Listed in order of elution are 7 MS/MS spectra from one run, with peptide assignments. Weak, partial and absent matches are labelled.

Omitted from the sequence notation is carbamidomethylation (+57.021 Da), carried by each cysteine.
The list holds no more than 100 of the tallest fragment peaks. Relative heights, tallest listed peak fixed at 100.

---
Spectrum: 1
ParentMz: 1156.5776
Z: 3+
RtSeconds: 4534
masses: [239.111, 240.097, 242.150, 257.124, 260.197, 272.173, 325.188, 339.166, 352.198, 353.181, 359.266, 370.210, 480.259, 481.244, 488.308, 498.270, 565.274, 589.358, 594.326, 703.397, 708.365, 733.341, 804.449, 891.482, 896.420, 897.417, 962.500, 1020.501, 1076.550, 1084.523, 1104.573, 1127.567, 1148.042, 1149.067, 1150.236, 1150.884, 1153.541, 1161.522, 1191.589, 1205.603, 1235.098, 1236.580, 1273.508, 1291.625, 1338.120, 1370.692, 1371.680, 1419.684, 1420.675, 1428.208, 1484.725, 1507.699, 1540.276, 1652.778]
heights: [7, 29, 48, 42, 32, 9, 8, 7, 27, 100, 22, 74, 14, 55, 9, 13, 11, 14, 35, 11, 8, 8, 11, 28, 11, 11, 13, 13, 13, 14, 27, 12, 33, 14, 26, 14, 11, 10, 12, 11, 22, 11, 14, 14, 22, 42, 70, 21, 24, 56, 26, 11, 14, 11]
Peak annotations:
| m/z | ion |
|---|---|
| 260.197 | y2 +LK |
| 359.266 | y3 +V |
| 488.308 | y4 +E |
| 589.358 | y5 +T |
| 703.397 | y6 +N |
| 352.198 | y6(2+) |
| 804.449 | y7 +T |
| 891.482 | y8 +S |
| 962.500 | y9 +A |
| 1076.550 | y10 +N |
| 1205.603 | y11 +E |
| 1084.523 | y18(2+) |
| 1191.589 | y20(2+) +TI |
| 1235.098 | y21(2+) +S |
| 1291.625 | y22(2+) +L |
| 1370.692 | y24(2+) +GT |
| 1428.208 | y25(2+) +D |
| 1484.725 | y26(2+) +I |
| 242.150 | b2 +QL |
| 370.210 | b3 +Q |
| 498.270 | b4 +Q |
| 1419.684 | y25-NH3(2+) |
| 1540.276 | y27-NH3(2+) |
| 353.181 | b3-NH3 |
| 480.259 | b4-H2O |
| 481.244 | b4-NH3 |
| 594.326 | b5-NH3 |
| 708.365 | b6-H2O |
| 1150.236 | p-NH3(3+) |
| 257.124 | int. QQ |
Candidate sequences:
  QLQQIDGTLSTIEFQRECLENASTNTEVLK at M+2 (0.99)
Backbone bonds with an ion: 19 of 29
Protein's organism: Dreissena polymorpha

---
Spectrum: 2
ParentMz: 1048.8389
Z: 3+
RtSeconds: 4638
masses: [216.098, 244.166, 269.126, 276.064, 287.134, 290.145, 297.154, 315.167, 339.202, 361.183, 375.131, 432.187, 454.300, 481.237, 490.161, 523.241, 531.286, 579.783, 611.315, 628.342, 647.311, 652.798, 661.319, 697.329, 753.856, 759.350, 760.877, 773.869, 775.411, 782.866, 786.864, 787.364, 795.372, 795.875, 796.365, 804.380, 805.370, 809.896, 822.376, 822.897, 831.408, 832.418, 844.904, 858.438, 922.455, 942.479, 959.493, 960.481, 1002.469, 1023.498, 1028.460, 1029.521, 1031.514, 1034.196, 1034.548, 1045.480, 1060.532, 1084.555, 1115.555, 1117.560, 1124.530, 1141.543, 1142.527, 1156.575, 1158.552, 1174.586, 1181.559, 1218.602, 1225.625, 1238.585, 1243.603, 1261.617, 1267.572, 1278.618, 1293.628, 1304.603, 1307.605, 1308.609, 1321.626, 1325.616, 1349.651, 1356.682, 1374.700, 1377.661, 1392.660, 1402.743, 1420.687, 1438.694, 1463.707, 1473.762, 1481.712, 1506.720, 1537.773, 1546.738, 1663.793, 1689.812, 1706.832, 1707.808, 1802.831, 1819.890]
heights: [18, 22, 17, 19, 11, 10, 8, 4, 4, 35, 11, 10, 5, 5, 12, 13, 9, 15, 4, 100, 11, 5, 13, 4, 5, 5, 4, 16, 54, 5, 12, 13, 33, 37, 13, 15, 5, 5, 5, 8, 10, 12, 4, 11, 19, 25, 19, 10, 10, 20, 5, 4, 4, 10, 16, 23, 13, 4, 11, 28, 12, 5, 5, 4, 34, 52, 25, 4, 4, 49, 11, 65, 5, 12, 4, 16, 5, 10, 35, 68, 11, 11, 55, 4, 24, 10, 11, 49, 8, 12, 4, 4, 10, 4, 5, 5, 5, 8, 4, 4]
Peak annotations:
| m/z | ion |
|---|---|
| 290.145 | y2 +DR |
| 361.183 | y3 +A |
| 531.286 | y5 +GI |
| 628.342 | y6 +P |
| 775.411 | y7 +F |
| 922.455 | y8 +M(+15.99) |
| 1023.498 | y9 +T |
| 1124.530 | y10 +T |
| 1181.559 | y11 +G |
| 1238.585 | y12 +G |
| 1325.616 | y13 +S |
| 1438.694 | y14 +L |
| 1537.773 | y15 +V |
| 276.064 | b2 +CD |
| 375.131 | b3 +V |
| 490.161 | b4 +D |
| 759.350 | b6 +IR |
| 1045.480 | b8 +K(+43.01)D |
| 523.241 | b8(2+) |
| 1158.552 | b9 +L |
| 579.783 | b9(2+) |
| 1321.626 | b10 +Y |
| 661.319 | b10(2+) |
| 1392.660 | b11 +A |
| 1506.720 | b12 +N |
| 753.856 | b12(2+) |
| 804.380 | b13(2+) +T |
| 1706.832 | b14 +V |
| 1819.890 | b15 +L |
| 1307.605 | b23(2+) |
| 611.315 | y6-NH3 |
| 959.493 | y9-CH4SO |
| 1117.560 | y11-CH4SO |
| 1174.586 | y12-CH4SO |
| 1261.617 | y13-CH4SO |
| 1308.609 | y13-NH3 |
| 1374.700 | y14-CH4SO |
| 1420.687 | y14-H2O |
| 1473.762 | y15-CH4SO |
| 760.877 | y15-NH3(2+) |
| 1028.460 | b8-NH3 |
| 1141.543 | b9-NH3 |
| 1304.603 | b10-NH3 |
| 652.798 | b10-NH3(2+) |
| 795.372 | b13-H2O(2+) |
| 795.875 | b13-NH3(2+) |
| 1689.812 | b14-NH3 |
| 844.904 | b14-H2O(2+) |
| 1002.469 | b18-NH3(2+) |
| 1293.628 | a10 |
| 216.098 | int. NT |
| 287.134 | int. K(+43.01)D |
| 297.154 | int. NTV-H2O |
| 315.167 | int. NTV |
| 339.202 | int. PGIA |
Candidate sequences:
  CDVDIRK(+43.01)DLYANTVLSGGTTM(+15.99)FPGIADR (0.90)
Precursor mass error: -2.1 ppm
Backbone bonds with an ion: 22 of 27

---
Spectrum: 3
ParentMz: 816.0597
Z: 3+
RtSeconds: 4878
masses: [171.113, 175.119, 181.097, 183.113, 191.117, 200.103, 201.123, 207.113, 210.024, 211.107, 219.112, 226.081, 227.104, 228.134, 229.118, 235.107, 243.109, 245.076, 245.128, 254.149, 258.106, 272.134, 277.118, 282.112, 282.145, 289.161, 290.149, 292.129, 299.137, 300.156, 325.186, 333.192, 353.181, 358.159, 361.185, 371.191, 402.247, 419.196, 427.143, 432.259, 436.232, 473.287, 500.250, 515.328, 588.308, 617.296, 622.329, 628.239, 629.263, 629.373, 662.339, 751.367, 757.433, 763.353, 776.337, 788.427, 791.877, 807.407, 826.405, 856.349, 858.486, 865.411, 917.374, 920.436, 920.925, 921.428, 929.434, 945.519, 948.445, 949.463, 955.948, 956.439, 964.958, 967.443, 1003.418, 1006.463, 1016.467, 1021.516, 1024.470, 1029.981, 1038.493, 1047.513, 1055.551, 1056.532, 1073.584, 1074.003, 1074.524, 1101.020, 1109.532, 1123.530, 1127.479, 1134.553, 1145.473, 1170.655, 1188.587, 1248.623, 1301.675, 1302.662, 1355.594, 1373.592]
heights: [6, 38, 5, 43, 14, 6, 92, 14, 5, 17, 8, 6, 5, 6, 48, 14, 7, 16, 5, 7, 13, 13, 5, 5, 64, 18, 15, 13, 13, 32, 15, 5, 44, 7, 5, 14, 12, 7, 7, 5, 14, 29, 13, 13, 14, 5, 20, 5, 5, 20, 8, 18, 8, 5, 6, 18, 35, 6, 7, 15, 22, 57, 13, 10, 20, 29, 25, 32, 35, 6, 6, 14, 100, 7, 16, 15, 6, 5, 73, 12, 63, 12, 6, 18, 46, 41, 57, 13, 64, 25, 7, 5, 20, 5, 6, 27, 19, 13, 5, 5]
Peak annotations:
| m/z | ion |
|---|---|
| 175.119 | y1 +R |
| 289.161 | y2 +N |
| 402.247 | y3 +L |
| 515.328 | y4 +L |
| 629.373 | y5 +N |
| 757.433 | y6 +Q |
| 858.486 | y7 +T |
| 945.519 | y8 +S |
| 1073.584 | y9 +Q |
| 1188.587 | y10 +D |
| 1301.675 | y11 +L |
| 763.353 | y13(2+) +SD(+21.98) |
| 791.877 | y14(2+) +G |
| 865.411 | y15(2+) +F |
| 929.434 | y16(2+) +Q |
| 964.958 | y17(2+) +A |
| 1038.493 | y18(2+) +F |
| 1074.003 | y19(2+) +A |
| 1109.532 | y20(2+) +A |
| 229.118 | b2 +EV |
| 300.156 | b3 +A |
| 371.191 | b4 +A |
| 1145.473 | b11 |
| 1373.592 | b13 +LD |
| 272.134 | y2-NH3 |
| 1055.551 | y9-H2O |
| 1056.532 | y9-NH3 |
| 920.436 | y16-H2O(2+) |
| 920.925 | y16-NH3(2+) |
| 955.948 | y17-H2O(2+) |
| 956.439 | y17-NH3(2+) |
| 1029.981 | y18-NH3(2+) |
| 1101.020 | y20-NH3(2+) |
| 211.107 | b2-H2O |
| 282.145 | b3-H2O |
| 353.181 | b4-H2O |
| 500.250 | b5-H2O |
| 1127.479 | b11-H2O |
| 1355.594 | b13-H2O |
| 201.123 | a2 |
| 171.113 | int. VA |
| 191.117 | int. AF-CO |
| 200.103 | int. AQ |
| 219.112 | int. AF |
| 228.134 | int. NL |
| 243.109 | int. QN |
| 290.149 | int. AAF |
| 292.129 | int. FGS |
| 361.185 | int. AAFA |
| 921.428 | y16-NH3(2+) M+1 |
Candidate sequences:
  EVAAFAQFGSDLDQSTQNLLNR and a sodium ion in place of a proton (+21.982 Da), position not fixed by the fragments (0.90)
Protein's organism: Dreissena polymorpha

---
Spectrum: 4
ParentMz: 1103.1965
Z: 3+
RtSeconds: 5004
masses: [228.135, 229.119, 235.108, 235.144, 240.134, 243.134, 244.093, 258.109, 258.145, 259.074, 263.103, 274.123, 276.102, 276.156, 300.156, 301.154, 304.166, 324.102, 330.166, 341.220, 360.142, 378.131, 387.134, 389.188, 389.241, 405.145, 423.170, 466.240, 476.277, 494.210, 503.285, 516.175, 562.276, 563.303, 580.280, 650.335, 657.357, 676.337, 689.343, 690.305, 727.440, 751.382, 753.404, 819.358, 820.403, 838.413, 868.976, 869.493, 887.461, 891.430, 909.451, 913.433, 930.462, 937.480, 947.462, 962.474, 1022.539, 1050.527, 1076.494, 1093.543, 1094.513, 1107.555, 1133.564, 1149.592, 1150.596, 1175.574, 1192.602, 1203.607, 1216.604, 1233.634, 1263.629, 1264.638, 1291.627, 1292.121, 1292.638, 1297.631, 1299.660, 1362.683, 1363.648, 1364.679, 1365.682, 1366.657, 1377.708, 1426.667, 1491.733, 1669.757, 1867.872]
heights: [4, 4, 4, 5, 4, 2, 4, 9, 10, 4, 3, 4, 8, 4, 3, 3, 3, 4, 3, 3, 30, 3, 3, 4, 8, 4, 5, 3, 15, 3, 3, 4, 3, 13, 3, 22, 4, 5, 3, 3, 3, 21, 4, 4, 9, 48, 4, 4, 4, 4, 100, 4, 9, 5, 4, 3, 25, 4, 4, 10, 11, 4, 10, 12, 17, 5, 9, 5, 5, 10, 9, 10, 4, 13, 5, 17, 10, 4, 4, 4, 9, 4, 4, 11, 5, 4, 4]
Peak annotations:
| m/z | ion |
|---|---|
| 276.156 | y2 +EK |
| 389.241 | y3 +L |
| 476.277 | y4 +S |
| 563.303 | y5 +S |
| 650.335 | y6 +S |
| 751.382 | y7 +T |
| 838.413 | y8 +S |
| 909.451 | y9 +A |
| 1022.539 | y10 +I |
| 1150.596 | y11 +Q |
| 1297.631 | y12 +M(+15.99) |
| 1426.667 | y13 +E |
| 1669.757 | y15 +DQ |
| 229.119 | b2 +DI |
| 657.357 | b5 +KEK(+43.01) |
| 930.462 | b7 +LC |
| 1093.543 | b8 +Y |
| 1192.602 | b9 +V |
| 1263.629 | b10 +A |
| 1491.733 | b12 +LD |
| 258.145 | y2-H2O |
| 820.403 | y8-H2O |
| 891.430 | y9-H2O |
| 1133.564 | y11-NH3 |
| 1233.634 | y12-CH4SO |
| 753.404 | b6-NH3 |
| 913.433 | b7-NH3 |
| 1076.494 | b8-NH3 |
| 1175.574 | b9-NH3 |
| 235.108 | int. DF-CO |
| 243.134 | int. LE |
| 244.093 | int. DQ |
| 258.109 | int. QE |
| 263.103 | int. DF |
| 274.123 | int. LC |
| 276.102 | int. M(+15.99)Q |
| 300.156 | int. ALD |
| 324.102 | int. CY |
| 330.166 | int. SLE |
| 378.131 | int. DFD |
| 387.134 | int. QEM(+15.99)-H2O |
| 389.188 | int. M(+15.99)QI |
| 405.145 | int. QEM(+15.99) |
| 423.170 | int. CYV |
| 494.210 | int. CYVA |
| 1264.638 | b10 M+1 |
Candidate sequences:
  DIKEK(+43.01)LCYVALDFDQEM(+15.99)QIASTSSSLEK (0.55)
  DIK(+43.01)EKLCYVALDFDQEM(+15.99)QIASTSSSLEK (0.35)
Protein's organism: Dreissena polymorpha

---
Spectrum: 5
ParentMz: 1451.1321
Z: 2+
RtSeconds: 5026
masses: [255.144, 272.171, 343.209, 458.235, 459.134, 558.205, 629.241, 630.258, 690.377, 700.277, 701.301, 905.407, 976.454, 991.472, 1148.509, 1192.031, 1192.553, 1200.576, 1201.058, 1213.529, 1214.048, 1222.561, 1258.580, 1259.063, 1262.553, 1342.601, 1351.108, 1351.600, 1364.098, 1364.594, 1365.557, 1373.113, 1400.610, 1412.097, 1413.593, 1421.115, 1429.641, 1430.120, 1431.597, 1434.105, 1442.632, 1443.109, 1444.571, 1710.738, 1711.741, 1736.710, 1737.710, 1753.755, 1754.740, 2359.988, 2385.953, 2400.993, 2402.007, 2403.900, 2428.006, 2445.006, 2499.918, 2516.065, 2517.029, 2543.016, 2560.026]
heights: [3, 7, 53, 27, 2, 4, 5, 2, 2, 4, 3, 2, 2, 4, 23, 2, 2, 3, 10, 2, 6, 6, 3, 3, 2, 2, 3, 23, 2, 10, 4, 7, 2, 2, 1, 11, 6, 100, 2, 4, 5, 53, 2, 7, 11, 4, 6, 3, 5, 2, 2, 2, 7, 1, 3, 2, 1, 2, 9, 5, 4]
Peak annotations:
| m/z | ion |
|---|---|
| 272.171 | y2 +PR |
| 343.209 | y3 +A |
| 458.235 | y4 +D |
| 905.407 | y9 |
| 976.454 | y10 +A |
| 1711.741 | y17 |
| 1364.098 | b27(2+) |
| 255.144 | y2-NH3 |
| 1213.529 | b24-H2O(2+) |
| 1442.632 | p-NH3(2+) |
Candidate sequences:
  YDEDIAGVVIDN(+0.98)GSGMCKAGFAGDDAPR (0.70)
  YDEDIAGVVIDNGSGMCKAGFAGDDAPR at M+1 (0.10)
  something unlisted (0.20)

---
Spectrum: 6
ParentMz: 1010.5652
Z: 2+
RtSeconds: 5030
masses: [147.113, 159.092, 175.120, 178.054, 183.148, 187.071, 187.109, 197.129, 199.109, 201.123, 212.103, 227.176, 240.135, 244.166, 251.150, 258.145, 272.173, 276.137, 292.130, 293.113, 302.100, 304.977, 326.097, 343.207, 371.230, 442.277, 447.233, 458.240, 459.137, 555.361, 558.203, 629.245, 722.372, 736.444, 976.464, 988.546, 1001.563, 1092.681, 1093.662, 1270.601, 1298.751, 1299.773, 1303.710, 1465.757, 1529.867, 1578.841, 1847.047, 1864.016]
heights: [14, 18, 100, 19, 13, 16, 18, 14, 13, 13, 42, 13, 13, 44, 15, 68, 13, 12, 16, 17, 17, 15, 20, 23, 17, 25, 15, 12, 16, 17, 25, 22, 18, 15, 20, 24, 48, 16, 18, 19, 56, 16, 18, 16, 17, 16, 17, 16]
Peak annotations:
| m/z | ion |
|---|---|
| 175.120 | y1 +R |
| 442.277 | y4 +PLG |
| 555.361 | y5 +L |
| 1298.751 | y14 |
| 187.109 | b2 +SV |
| 258.145 | b3 +A |
| 371.230 | b4 +I |
| 722.372 | b7 +VTE(+21.98) |
| 1465.757 | b16 |
| 1578.841 | b17 +L |
| 240.135 | b3-H2O |
| 1001.563 | p-H2O(2+) |
| 276.137 | int. GAF |
Candidate sequences:
  SVAIVTEAAGGGAFLVLPLGR and a sodium ion in place of a proton (+21.982 Da), position not fixed by the fragments (0.40)
  something unlisted (0.60)

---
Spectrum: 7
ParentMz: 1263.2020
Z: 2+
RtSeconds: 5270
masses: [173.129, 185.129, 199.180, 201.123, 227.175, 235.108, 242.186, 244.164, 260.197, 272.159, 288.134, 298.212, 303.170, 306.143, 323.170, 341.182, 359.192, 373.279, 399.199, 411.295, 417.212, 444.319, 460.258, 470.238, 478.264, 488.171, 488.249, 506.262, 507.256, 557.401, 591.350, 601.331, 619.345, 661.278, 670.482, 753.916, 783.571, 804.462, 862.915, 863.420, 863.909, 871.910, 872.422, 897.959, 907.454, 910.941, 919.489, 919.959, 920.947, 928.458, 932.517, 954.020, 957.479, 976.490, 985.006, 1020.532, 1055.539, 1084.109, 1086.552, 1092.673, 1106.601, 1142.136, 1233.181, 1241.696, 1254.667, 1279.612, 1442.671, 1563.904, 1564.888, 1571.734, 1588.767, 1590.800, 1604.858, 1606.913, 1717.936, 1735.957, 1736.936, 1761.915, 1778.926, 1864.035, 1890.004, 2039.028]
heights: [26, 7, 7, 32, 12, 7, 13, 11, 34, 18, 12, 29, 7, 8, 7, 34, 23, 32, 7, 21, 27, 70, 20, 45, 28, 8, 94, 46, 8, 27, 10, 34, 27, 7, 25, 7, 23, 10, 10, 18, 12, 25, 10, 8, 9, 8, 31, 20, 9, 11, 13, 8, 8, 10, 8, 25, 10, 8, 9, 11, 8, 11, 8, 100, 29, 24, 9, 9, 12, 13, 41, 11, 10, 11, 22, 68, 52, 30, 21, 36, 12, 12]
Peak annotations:
| m/z | ion |
|---|---|
| 260.197 | y2 +IK |
| 373.279 | y3 +L |
| 444.319 | y4 +A |
| 557.401 | y5 +L |
| 670.482 | y6 +L |
| 783.571 | y7 +L |
| 1606.913 | y14 |
| 1778.926 | y16 +GD |
| 954.020 | y17(2+) +K |
| 1084.109 | y19(2+) +FI |
| 201.123 | b2 +SL |
| 272.159 | b3 +A |
| 359.192 | b4 +S |
| 506.262 | b5 +F |
| 619.345 | b6 +I |
| 804.462 | b8 +KG |
| 919.489 | b9 +D |
| 1020.532 | b10 +T |
| 1279.612 | b13 +SGD |
| 1442.671 | b14 +Y |
| 1571.734 | b15 +E |
| 871.910 | b16(2+) +K(+43.01) |
| 928.458 | b17(2+) +L |
| 985.006 | b18(2+) +L |
| 242.186 | y2-H2O |
| 1761.915 | y16-NH3 |
| 1890.004 | y17-NH3 |
| 341.182 | b4-H2O |
| 488.249 | b5-H2O |
| 601.331 | b6-H2O |
| 862.915 | b16-H2O(2+) |
| 919.959 | b17-NH3(2+) |
| 976.490 | b18-NH3(2+) |
| 173.129 | a2 |
| 244.164 | a3 |
| 478.264 | a5 |
| 591.350 | a6 |
| 1254.667 | p-NH3(2+) |
| 185.129 | int. LA |
| 199.180 | int. LL-CO |
| 227.175 | int. LL |
| 235.108 | int. SF |
| 288.134 | int. ASF-H2O |
| 298.212 | int. LLA |
| 306.143 | int. ASF |
| 411.295 | int. LLLA |
| 863.420 | b16-H2O(2+) M+1 |
Candidate sequences:
  SLASFIKGDTSGDYEK(+43.01)LLLALIK (0.90)
Precursor mass error: +4.2 ppm
Backbone bonds with an ion: 18 of 22
Protein's organism: Dreissena polymorpha

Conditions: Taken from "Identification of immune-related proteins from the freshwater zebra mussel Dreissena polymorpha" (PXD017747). Derived from Dreissena polymorpha. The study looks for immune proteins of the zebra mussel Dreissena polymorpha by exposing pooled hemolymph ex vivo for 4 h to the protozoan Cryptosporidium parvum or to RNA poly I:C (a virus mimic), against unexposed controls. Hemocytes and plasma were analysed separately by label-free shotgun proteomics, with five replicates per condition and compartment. The peptides come from proteins digested with trypsin. Data were collected on Q Exactive HF.